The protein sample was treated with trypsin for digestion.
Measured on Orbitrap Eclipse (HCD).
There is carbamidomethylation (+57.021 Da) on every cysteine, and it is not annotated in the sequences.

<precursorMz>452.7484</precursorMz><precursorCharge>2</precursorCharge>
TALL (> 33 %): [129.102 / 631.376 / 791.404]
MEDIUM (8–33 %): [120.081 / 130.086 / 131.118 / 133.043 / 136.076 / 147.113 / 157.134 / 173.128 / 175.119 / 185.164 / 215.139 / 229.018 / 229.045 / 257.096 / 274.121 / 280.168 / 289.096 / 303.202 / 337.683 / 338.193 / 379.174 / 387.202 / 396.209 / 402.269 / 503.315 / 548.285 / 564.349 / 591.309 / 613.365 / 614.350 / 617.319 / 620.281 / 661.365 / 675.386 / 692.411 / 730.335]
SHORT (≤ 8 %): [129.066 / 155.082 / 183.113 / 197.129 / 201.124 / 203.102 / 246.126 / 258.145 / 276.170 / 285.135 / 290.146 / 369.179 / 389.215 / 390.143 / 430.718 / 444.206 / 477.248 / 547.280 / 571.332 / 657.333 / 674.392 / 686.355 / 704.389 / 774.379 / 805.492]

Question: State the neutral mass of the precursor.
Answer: Computed: 903.482 Da. Method: (m/z − 1.00728) × 2.

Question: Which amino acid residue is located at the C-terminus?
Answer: Residue: lysine (K).

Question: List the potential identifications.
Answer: ICQTVGVK
Estimated probability: 99%

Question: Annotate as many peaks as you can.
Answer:
129.102  y1-18
130.086  y1-17
133.043  imm(C(cam))
147.113  y1
246.126  a2
258.145  internal TVG
274.121  b2
303.202  y3
387.202  y7-18^2
390.143  internal CQT
396.209  y7^2
402.269  y4
503.315  y5
613.365  y6-18
614.350  y6-17
631.376  y6
774.379  y7-17
791.404  y7

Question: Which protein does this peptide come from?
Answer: Tubulin-specific chaperone D (TBCD, Q9BTW9), residues 825 to 832.

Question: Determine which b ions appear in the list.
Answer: b2.

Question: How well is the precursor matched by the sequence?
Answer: Computed m/z 452.7497, giving -2.8 ppm error.